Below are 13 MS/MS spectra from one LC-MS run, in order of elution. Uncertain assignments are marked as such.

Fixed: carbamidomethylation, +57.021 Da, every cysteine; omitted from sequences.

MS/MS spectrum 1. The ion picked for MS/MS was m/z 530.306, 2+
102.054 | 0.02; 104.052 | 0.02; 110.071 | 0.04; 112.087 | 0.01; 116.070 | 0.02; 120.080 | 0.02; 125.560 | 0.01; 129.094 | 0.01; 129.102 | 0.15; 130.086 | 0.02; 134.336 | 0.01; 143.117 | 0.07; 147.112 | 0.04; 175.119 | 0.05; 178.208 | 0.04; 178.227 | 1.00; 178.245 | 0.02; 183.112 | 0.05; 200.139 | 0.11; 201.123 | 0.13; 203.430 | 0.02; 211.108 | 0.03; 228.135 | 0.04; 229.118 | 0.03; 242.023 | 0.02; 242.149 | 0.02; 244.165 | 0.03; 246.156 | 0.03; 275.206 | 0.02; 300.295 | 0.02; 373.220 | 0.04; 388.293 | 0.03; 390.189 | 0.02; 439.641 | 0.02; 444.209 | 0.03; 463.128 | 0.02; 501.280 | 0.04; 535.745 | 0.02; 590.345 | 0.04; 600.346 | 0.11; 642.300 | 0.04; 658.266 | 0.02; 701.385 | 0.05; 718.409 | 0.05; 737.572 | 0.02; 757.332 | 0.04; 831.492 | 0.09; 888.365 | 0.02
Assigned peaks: y1 (147.11) | y2 (275.21) | y3 (388.29) | y5 (590.35) | y6 (718.41) | y7 (831.49) | b2 (229.12) | y1-H2O (129.10) | y1-NH3 (130.09) | y6-NH3 (701.39) | b2-H2O (211.11) | a1 (102.05) | a2 (201.12) | internal-LQSD (444.21)
Best hit: EVLQSDIKK
Confidence: highly likely, 95%

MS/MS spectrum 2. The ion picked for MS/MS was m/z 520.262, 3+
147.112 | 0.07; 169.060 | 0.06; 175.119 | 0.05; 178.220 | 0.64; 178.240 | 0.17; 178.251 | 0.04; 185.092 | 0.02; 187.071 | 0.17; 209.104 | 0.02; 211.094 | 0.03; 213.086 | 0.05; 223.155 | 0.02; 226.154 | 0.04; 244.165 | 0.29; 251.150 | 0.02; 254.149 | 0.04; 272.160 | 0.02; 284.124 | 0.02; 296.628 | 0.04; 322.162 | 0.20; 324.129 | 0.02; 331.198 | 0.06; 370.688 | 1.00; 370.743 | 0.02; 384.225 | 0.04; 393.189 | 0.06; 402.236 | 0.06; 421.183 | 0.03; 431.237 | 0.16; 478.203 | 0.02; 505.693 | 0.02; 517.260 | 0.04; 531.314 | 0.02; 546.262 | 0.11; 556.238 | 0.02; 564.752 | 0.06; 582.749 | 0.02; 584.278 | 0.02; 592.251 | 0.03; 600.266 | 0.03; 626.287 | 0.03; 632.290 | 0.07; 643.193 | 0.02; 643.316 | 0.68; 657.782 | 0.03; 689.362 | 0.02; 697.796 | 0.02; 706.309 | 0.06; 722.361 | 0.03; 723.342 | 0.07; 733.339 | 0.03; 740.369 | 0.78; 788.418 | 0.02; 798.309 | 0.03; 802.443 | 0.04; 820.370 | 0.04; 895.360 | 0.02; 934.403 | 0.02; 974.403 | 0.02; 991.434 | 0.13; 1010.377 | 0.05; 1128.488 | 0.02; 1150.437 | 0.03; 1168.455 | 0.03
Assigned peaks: nothing assigned
Best hit: no reliable match
A peptide near this m/z would explain some peaks: FPDAHGNSTDDASPK, charge 3, m/z 520.23; its peaks: y1 (147.11) | y2 (244.17) | y3 (331.20) | y4 (402.24) | y5 (517.26) | y6 (632.29) | y7 (733.34) | y8 (820.37) | y10 (991.43) | y11 (1128.49)

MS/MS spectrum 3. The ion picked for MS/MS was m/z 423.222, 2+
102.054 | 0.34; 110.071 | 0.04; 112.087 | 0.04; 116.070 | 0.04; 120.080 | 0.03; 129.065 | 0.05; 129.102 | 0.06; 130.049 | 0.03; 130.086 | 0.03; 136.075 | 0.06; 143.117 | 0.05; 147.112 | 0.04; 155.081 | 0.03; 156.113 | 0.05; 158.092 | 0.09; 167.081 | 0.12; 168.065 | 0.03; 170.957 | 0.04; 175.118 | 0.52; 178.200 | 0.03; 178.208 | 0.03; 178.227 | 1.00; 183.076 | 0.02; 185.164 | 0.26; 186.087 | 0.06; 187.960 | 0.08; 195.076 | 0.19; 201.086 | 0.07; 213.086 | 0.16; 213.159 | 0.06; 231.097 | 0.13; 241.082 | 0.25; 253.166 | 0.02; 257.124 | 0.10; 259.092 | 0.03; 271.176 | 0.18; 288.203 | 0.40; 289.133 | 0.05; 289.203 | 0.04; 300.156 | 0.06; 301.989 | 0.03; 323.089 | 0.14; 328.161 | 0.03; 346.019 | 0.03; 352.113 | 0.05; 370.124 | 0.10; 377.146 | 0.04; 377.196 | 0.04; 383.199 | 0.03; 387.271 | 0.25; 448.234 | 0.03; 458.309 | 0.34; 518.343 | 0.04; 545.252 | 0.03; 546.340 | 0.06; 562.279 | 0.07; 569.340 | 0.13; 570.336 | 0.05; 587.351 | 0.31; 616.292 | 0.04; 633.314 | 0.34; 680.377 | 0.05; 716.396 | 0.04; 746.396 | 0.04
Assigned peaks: y1 (175.12) | y2 (288.20) | y3 (387.27) | y4 (458.31) | y5 (587.35) | y6 (716.40) | b2 (259.09) | y1-NH3 (158.09) | y2-NH3 (271.18) | y5-H2O (569.34) | b2-H2O (241.08) | b3-H2O (370.12) | a1 (102.05) | a2 (231.10) | internal-EA-H2O (183.08) | internal-EA (201.09) | internal-EAV (300.16) | immonium R-NH3 (112.09)
Best hit: EEEAVLR
Confidence: almost certain, 98%
Apparently also in the isolation window: VIANAAMR, charge 2, m/z 423.24; its peaks: b2 (213.16) | y3 (377.20) | y4 (448.23) | y5 (562.28) | y6 (633.31) | y7 (746.40)

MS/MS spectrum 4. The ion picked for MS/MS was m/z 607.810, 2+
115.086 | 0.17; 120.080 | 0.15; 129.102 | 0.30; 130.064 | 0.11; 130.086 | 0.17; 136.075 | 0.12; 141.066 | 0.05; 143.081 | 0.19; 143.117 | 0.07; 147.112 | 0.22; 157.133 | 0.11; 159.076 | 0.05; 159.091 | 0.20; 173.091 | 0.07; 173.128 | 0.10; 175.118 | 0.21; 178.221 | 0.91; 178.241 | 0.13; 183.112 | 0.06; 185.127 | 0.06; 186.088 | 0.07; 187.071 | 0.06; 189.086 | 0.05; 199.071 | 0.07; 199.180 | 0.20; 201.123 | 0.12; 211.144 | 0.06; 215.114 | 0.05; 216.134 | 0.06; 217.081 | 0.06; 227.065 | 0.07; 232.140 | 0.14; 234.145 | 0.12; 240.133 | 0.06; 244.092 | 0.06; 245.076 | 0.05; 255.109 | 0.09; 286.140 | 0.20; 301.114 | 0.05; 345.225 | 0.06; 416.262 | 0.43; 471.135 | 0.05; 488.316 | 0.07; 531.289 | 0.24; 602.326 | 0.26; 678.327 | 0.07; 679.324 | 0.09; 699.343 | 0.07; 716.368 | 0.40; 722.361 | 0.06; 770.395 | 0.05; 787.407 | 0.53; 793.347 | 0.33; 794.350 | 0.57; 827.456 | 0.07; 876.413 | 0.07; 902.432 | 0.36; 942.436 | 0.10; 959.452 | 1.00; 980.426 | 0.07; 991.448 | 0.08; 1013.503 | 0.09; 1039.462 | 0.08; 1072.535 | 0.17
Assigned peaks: y1 (175.12) | y2 (232.14) | y3 (345.23) | y5 (602.33) | y8 (787.41) | y2-NH3 (215.11)
Best hit: [Acetyl]-EKQGGAQELGR
Confidence: about even, 60%

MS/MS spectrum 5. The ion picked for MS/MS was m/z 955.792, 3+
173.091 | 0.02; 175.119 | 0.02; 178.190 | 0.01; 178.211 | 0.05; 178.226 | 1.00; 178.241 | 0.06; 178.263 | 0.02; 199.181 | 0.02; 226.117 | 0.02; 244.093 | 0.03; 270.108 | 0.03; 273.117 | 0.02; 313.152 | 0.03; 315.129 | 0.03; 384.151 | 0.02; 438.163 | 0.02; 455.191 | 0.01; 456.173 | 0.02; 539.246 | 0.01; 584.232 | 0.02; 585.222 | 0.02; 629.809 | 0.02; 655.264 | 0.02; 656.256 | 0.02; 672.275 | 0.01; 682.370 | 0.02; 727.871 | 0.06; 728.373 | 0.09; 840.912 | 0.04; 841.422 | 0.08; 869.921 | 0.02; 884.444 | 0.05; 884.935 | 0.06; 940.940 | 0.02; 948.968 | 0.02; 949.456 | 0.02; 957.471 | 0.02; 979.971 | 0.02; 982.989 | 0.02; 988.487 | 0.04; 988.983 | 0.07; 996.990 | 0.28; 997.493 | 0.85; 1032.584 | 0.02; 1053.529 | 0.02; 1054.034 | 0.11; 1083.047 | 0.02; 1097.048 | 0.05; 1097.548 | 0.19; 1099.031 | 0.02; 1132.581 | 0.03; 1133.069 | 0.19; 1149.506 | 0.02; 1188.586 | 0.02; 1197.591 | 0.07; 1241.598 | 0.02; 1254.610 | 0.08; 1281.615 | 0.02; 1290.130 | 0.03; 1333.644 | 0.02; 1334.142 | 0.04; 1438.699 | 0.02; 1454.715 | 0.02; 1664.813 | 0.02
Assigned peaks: y1 (175.12) | y12 2+ (629.81) | y14 2+ (727.87) | y16 2+ (840.91) | y17 2+ (884.44) | y19 2+ (996.99) | y20 2+ (1053.53) | y21 2+ (1097.05) | y6-NH3 (682.37) | y12-NH3 (1241.60) | y19-NH3 2+ (988.49) | y23-NH3 2+ (1188.59) | b3-H2O (270.11) | b5-H2O (455.19) | b5-NH3 (456.17) | b6-H2O (584.23) | b7-H2O (655.26) | b7-NH3 (656.26) | a2 (173.09) | y14 2+ isotope (728.37) | y19-NH3 2+ isotope (988.98)
Best hit: EASANEASLPQSPEPVSASEANPSPSRR
Confidence: highly likely, 90%

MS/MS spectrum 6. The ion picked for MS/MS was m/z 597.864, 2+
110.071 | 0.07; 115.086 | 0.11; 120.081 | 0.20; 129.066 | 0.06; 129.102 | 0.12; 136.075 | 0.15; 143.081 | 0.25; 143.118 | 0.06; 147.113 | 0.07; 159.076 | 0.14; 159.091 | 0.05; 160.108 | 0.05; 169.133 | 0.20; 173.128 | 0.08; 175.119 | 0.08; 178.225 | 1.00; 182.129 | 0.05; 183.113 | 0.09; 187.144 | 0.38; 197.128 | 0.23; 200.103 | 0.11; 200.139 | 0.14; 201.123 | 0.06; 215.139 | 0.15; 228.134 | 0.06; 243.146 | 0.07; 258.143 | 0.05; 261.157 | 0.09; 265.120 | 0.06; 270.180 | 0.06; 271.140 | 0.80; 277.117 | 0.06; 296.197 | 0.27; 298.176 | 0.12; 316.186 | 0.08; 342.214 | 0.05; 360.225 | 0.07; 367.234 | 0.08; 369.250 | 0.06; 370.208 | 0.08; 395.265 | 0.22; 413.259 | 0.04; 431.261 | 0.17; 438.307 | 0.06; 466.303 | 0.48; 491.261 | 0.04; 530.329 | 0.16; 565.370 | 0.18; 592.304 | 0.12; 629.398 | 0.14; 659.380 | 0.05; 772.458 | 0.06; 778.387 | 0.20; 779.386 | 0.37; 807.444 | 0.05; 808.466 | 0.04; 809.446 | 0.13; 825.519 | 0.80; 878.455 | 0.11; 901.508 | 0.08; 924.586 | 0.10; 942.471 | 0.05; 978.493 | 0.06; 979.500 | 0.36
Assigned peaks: nothing assigned
Best hit: not identified

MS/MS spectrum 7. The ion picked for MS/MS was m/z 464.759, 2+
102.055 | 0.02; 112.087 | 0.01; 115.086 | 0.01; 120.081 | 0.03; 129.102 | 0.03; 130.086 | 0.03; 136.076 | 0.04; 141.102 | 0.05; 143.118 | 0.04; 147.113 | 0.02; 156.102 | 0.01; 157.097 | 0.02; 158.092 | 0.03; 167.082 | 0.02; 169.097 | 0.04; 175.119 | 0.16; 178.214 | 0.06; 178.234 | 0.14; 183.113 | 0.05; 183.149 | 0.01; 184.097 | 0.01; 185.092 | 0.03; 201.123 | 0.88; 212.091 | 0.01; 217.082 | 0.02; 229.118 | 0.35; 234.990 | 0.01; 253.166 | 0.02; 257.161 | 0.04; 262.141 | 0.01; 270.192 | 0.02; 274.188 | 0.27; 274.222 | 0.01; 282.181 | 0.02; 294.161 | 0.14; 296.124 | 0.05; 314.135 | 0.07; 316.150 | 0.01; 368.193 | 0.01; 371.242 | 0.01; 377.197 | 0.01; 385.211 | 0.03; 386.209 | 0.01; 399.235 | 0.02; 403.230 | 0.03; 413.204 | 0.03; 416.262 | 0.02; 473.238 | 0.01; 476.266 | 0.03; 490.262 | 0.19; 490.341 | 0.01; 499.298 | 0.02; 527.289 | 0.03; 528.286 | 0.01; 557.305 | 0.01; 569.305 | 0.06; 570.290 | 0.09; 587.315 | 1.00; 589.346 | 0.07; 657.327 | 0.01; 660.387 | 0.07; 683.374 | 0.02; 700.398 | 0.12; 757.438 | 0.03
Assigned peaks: y1 (175.12) | y2 (274.19) | y3 (403.23) | y4 (490.26) | y5 (587.32) | y5 2+ (294.16) | y6 (700.40) | b2 (229.12) | y1-NH3 (158.09) | y2-NH3 (257.16) | y4-NH3 (473.24) | y5-H2O (569.31) | y5-NH3 (570.29) | y6-NH3 (683.37) | a2 (201.12) | internal-PS-CO (157.10) | internal-PS-H2O (167.08) | internal-PS (185.09) | internal-SE (217.08) | internal-PSE-H2O (296.12) | internal-PSE (314.14) | internal-SEV (316.15) | internal-PSEV (413.20) | immonium E (102.06) | immonium R-NH3 (112.09)
Best hit: DLLPSEVR
Confidence: almost certain, 98%

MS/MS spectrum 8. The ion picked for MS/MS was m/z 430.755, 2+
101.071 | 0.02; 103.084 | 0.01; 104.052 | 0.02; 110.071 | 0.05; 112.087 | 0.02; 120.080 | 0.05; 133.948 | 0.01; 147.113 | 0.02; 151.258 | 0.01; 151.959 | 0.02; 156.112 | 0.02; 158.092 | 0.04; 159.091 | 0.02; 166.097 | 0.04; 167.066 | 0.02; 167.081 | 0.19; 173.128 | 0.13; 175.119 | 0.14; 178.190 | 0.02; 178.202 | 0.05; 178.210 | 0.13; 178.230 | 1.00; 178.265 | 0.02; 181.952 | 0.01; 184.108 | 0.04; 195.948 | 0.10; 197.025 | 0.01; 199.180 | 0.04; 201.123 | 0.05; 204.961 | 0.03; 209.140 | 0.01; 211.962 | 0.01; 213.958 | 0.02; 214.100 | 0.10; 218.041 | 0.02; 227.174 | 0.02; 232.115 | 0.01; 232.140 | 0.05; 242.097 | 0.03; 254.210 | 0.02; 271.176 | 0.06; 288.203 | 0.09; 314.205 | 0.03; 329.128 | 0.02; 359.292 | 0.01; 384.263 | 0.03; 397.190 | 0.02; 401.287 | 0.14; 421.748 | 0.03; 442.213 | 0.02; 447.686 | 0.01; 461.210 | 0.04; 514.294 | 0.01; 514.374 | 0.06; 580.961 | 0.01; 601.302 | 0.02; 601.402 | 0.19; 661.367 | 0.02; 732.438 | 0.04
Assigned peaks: y1 (175.12) | y2 (288.20) | y3 (401.29) | y4 (514.37) | y5 (601.40) | y6 (732.44) | y1-NH3 (158.09) | y2-NH3 (271.18) | y3-NH3 (384.26) | b2-H2O (242.10) | b3-H2O (329.13) | b4-H2O (442.21) | a1 (101.07) | parent-H2O 2+ (421.75) | internal-SLL (314.21) | immonium M (104.05) | immonium R-NH3 (112.09)
Best hit: QMSLLLR
Confidence: highly likely, 95%

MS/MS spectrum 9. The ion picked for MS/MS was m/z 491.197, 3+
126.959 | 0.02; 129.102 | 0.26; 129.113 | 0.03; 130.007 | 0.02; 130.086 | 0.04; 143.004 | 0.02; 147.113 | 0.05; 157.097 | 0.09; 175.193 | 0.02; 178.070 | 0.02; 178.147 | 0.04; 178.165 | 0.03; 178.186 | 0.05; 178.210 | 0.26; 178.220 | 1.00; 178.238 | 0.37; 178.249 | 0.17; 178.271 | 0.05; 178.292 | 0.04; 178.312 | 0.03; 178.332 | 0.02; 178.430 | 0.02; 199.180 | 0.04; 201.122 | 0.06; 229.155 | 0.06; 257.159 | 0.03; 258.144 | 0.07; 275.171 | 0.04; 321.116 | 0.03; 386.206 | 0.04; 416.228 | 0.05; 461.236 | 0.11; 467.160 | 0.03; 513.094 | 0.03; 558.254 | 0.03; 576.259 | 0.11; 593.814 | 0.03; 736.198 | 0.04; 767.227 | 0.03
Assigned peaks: nothing assigned
Best hit: no confident match

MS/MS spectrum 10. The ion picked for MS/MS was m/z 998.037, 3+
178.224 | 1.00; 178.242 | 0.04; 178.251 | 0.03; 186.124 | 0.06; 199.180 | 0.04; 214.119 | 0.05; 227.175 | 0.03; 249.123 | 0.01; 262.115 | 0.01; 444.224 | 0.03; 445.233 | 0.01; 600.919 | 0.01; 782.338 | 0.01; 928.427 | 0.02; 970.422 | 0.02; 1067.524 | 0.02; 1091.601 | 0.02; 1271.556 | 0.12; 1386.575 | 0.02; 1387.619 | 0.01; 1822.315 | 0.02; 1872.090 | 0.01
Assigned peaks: nothing assigned
Best hit: unidentified

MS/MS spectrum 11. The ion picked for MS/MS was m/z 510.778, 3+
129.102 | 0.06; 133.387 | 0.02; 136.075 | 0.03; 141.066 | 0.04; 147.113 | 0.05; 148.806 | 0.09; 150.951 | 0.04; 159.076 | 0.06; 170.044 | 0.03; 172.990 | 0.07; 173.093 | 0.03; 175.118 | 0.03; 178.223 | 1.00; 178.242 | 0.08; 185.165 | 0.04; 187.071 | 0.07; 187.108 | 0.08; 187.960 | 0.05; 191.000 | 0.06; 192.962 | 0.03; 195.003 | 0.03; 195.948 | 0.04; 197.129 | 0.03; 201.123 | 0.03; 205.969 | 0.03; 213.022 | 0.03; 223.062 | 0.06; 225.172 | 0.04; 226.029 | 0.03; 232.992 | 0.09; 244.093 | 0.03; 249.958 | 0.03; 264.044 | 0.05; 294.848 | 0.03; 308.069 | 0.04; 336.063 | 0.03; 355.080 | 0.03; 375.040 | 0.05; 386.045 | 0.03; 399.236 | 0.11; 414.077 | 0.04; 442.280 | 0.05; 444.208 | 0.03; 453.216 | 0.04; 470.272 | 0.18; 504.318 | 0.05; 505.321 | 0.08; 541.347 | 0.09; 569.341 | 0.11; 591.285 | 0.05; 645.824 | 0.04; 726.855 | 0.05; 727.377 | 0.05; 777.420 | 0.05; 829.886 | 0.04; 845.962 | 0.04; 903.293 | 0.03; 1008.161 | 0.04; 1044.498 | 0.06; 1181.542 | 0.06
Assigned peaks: nothing assigned
Best hit: not identified

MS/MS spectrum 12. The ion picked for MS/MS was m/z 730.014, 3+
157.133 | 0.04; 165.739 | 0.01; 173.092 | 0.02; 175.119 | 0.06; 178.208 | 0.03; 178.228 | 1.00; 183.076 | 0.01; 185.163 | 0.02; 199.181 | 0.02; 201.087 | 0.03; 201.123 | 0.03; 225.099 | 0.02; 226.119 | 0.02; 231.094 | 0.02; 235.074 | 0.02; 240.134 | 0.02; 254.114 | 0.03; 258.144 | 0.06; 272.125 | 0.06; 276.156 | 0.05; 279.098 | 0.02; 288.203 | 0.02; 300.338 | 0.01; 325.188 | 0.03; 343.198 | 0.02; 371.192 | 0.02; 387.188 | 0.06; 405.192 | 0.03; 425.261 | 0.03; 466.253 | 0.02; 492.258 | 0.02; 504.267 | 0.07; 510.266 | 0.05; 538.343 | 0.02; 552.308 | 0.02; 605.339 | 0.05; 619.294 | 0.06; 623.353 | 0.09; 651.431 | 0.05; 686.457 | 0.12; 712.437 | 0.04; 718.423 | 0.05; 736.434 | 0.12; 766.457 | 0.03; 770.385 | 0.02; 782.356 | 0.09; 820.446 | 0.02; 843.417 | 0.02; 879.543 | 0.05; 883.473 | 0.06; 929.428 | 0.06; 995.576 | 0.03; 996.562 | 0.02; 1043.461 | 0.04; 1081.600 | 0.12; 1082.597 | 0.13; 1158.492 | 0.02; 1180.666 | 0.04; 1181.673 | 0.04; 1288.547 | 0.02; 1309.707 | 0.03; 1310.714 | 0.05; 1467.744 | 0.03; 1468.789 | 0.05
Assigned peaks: nothing assigned
Best hit: unassigned
A peptide near this m/z would explain some peaks: EAAVISM[Oxidation]GTEVSDLDLLHIR, charge 3, m/z 729.04; its peaks: y1 (175.12) | b2 (201.09) | b3 (272.13) | y2 (288.20) | b4 (371.19) | y3 (425.26) | y4 (538.34) | y5 (651.43) | y6 (766.46) | y7 (879.54) | y9 (1081.60) | y10 (1180.67) | y11 (1309.71)

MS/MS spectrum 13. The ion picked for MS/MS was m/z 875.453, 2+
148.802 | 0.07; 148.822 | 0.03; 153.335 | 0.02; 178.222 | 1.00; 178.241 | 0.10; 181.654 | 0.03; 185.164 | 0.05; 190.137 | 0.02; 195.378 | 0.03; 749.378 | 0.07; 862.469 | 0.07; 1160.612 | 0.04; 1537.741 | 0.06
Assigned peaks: y7 (749.38) | y8 (862.47) | y11 (1160.61) | y14 (1537.74) | a2 (185.16)
Best hit: IVDFDANLLSADTSLR
Confidence: highly likely, 90%

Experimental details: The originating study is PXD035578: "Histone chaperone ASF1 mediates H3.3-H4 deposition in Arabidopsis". Organism of origin: Arabidopsis thaliana. The sample: strain: Col-0; method: IP-MS, 140 min gradient, Orbitrap. Proteins were proteolysed with trypsin. Dissociation method: HCD.